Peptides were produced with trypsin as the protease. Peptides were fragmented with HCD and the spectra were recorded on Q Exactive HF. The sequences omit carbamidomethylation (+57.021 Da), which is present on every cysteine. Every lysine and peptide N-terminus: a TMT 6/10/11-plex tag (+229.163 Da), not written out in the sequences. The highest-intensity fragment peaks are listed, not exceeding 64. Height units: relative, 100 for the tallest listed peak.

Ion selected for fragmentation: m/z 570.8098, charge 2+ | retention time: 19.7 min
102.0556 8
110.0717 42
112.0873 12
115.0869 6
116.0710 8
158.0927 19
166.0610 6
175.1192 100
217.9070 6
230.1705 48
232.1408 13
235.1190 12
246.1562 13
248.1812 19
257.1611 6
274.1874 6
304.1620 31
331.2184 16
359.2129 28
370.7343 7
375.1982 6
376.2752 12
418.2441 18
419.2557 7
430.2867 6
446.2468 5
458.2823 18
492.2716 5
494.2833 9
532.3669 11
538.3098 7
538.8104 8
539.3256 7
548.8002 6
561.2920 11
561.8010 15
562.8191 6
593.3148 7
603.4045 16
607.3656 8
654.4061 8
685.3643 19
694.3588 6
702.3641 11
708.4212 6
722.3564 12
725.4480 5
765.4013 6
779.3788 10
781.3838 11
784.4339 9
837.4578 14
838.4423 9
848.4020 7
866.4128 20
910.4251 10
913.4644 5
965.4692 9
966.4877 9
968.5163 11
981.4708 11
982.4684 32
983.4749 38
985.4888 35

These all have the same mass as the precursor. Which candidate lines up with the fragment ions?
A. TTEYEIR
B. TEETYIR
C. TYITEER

Best fit: C

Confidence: high
Labelled peaks: 102.06 = immonium E | 112.09 = immonium R-NH3 | 158.09 = y1-NH3 | 175.12 = y1 | 230.17 = cleaved tag | 304.16 = y2 | 331.22 = b1 | 494.28 = b2 | 561.80 = p-H2O++ | 607.37 = b3 | 708.42 = b4 | 837.46 = b5